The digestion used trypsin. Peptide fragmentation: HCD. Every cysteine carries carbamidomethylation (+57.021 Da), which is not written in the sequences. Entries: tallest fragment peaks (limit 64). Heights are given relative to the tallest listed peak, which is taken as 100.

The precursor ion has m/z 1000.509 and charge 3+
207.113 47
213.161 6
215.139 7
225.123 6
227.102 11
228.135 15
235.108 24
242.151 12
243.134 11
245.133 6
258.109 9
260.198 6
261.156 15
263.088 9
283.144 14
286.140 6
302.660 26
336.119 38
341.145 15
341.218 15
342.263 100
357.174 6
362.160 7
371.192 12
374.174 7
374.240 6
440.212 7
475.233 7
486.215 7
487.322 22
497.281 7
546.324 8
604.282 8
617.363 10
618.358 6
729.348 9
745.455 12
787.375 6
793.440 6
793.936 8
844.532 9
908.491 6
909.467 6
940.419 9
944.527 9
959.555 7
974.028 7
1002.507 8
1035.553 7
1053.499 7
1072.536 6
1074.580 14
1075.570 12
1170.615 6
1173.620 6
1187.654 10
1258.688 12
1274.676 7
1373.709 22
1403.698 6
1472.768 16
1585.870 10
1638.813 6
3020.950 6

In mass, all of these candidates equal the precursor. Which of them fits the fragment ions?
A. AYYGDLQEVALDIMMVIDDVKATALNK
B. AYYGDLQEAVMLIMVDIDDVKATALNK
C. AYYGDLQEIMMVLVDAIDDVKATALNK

C
b and y ions with a match: 11 for A, 11 for B and 19 for C.

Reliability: confident
Peak identities: {"207.113": "a2", "336.119": "internal YGD", "235.108": "b2", "1373.709": "y13", "1472.768": "y14", "261.156": "y2", "1074.580": "y10", "745.455": "y7", "371.192": "internal LQE", "1258.688": "y12", "1585.870": "y15", "617.363": "y6", "1187.654": "y11", "940.419": "b8", "844.532": "y8", "546.324": "y5", "793.936": "y15++ isotope", "974.028": "y18++", "1053.499": "b9", "362.160": "internal MMV", "374.174": "internal EIM", "959.555": "y9", "1170.615": "y11-NH3", "286.140": "internal GDL", "357.174": "internal DLQ", "908.491": "y17++", "793.440": "y15++", "374.240": "y3"}